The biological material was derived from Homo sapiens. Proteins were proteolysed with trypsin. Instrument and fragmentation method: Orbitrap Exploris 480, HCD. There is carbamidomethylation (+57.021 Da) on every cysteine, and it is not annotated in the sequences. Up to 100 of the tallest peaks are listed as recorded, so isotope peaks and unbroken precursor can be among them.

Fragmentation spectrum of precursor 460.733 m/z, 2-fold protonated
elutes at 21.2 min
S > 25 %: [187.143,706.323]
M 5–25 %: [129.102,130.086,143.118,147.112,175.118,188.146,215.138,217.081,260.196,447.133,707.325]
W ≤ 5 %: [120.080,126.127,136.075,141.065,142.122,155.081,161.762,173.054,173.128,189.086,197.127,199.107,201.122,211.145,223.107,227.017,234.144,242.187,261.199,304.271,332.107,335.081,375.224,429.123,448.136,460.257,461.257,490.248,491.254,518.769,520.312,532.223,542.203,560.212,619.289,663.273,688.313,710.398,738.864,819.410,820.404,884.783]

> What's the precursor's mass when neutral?
919.451 Da [(m/z − 1.00728) × 2].

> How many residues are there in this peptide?
8 residues.

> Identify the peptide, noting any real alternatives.
1) TLSEDDLK - near certain, 99%

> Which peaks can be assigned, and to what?
147.112 is y1, 260.196 is y2, 375.224 is y3, 490.248 is y4, 619.289 is y5, 706.323 is y6, 819.410 is y7, 215.138 is b2, 129.102 is y1-H2O, 130.086 is y1-NH3, 242.187 is y2-H2O, 688.313 is y6-H2O, 197.127 is b2-H2O, 187.143 is a2, 173.128 is LS-CO internal, 189.086 is SE-CO internal, 201.122 is LS internal, 217.081 is SE internal, 332.107 is SED internal, 447.133 is SEDD internal, 188.146 is a2 M+1, 261.199 is y2 M+1, 448.136 is SEDD internal M+1, 491.254 is y4 M+1, 707.325 is y6 M+1

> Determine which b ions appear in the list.
b2.